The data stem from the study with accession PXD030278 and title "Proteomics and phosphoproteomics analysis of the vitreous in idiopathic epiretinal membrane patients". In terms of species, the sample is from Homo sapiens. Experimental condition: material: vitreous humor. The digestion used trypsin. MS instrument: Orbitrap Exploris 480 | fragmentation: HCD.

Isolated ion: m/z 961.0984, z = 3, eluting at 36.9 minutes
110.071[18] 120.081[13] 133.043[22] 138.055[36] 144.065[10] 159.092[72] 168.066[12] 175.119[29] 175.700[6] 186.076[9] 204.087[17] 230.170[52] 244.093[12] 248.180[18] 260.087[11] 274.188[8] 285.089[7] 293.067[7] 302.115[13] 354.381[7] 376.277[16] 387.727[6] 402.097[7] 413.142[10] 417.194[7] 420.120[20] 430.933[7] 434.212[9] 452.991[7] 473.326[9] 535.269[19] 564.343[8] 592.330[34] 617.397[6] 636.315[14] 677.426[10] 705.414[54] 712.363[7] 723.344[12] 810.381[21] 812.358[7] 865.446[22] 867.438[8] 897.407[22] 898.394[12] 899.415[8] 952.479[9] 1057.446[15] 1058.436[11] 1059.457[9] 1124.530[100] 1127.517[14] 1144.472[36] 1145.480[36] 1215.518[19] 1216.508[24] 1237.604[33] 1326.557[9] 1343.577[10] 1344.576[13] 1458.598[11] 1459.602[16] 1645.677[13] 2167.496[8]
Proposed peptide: [TMT6plex]-FGGTIC[Carbamidomethyl]SGDIWDQASC[Carbamidomethyl]SSSTTC[Carbamidomethyl]VR
Estimated confidence: 99%
Modifications: a TMT 6/10/11-plex tag on the N-terminus, carbamidomethylation on C6, carbamidomethylation on C16 and carbamidomethylation on C22; Molecular formula: C115[13C]4H186N33[15N]O43S3; Intensity explained: 69%; Cleavages seen: 19 of 23; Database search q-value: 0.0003; Stretches of unproven order: F1-T4, G8-D9
Matched peaks:
120.081: immonium F
133.043: immonium C(cam)
159.092: immonium W
175.119: y1
230.170: intact tag
244.093: int DQ
260.087: int SGD
274.188: y2
302.115: int WD
417.194: y3-17
420.120: int C[Carbamidomethyl]SGD
434.212: y3
535.269: y4
592.330: b4
636.315: y5
705.414: b5
723.344: y6
810.381: y7
865.446: b6
897.407: y8
952.479: b7
1057.446: y9
1124.530: b9
1144.472: y10
1145.480: y20(2+)
1215.518: y11
1237.604: b10
1326.557: y12-17
1343.577: y12
1344.576: y12+i
1458.598: y13
1459.602: y13+i